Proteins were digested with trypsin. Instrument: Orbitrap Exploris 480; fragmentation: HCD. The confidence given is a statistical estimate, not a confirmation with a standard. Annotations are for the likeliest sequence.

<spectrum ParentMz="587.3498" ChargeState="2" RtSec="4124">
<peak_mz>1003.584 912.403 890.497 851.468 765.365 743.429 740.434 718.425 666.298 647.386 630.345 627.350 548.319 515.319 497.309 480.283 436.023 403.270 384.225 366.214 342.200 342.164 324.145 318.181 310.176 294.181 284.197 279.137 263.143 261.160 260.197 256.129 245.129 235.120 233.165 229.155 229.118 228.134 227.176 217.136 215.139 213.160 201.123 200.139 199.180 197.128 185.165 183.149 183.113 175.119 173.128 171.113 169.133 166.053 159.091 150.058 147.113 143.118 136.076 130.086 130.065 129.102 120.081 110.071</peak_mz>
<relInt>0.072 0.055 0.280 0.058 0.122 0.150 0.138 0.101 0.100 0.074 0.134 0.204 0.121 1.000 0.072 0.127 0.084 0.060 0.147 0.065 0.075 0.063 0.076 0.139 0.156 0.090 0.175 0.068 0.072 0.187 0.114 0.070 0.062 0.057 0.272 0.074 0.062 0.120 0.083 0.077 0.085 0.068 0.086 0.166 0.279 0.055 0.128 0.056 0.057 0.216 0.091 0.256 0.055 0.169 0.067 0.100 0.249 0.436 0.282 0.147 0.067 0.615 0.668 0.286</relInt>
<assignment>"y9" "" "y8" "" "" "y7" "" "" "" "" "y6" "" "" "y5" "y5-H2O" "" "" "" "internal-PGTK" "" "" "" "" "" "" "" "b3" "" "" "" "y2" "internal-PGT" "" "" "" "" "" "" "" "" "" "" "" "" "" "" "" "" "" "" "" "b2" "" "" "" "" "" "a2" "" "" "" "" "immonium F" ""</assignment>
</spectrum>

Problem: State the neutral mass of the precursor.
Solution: Result 1172.685 Da; calc: (m/z − 1.00728) × 2.

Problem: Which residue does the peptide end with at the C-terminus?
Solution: L/I (leucine or isoleucine).

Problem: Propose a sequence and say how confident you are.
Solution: GIIFIDPGTKI [confident, 99%]

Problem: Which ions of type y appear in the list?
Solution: y2, y5, y6, y7, y8 and y9.